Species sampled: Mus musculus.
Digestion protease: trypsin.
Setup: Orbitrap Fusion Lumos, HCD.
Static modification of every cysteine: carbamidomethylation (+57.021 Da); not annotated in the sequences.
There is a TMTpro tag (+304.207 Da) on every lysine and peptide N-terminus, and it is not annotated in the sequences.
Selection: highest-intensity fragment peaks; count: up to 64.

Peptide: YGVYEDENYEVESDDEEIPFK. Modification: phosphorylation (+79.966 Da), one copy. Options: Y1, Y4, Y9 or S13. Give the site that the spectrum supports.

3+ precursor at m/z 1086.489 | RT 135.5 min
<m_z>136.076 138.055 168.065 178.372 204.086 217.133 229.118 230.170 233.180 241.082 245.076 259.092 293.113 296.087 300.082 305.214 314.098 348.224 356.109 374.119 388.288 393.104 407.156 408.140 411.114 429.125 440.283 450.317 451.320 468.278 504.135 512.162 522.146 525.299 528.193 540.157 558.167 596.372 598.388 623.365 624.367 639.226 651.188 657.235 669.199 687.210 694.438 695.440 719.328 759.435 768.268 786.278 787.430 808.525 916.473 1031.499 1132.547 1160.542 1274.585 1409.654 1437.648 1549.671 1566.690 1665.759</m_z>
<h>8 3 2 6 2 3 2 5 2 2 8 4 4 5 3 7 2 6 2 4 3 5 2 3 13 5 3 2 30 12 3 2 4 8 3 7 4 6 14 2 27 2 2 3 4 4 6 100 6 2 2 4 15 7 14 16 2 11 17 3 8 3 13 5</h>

b9 at 1437.648, b10 at 1566.690 and b11 at 1665.759 can be explained by S13 but not by Y9. A modification at S13 accounts for b4 at 787.430, b6 at 1031.499 and b8 at 1274.585, whereas one at Y4 does not. Judged by b3 at 624.367, b6 at 1031.499 and b8 at 1274.585, the fit is to S13 and not to Y1. site: S13 | peptide: YGVYEDENYEVES[+79.9663]DDEEIPFK.

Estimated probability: 99%
Fragment matches: [(136.076, "imm(Y)"), (229.118, "int. EV"), (241.082, "int. EE-H2O"), (245.076, "int. ED"), (259.092, "int. EE"), (293.113, "int. YE"), (305.214, "cleaved tag"), (348.224, "y3(2+)"), (356.109, "int. EDE-H2O"), (374.119, "int. EDE"), (407.156, "int. ENY"), (408.140, "int. YED"), (440.283, "a1"), (451.320, "y1"), (468.278, "b1"), (525.299, "b2"), (596.372, "a3"), (598.388, "y2"), (624.367, "b3"), (695.440, "y3"), (759.435, "a4"), (787.430, "b4"), (808.525, "y4"), (916.473, "b5"), (1031.499, "b6"), (1132.547, "a7"), (1160.542, "b7"), (1274.585, "b8"), (1409.654, "a9"), (1437.648, "b9"), (1549.671, "b10-NH3"), (1566.690, "b10"), (1665.759, "b11")]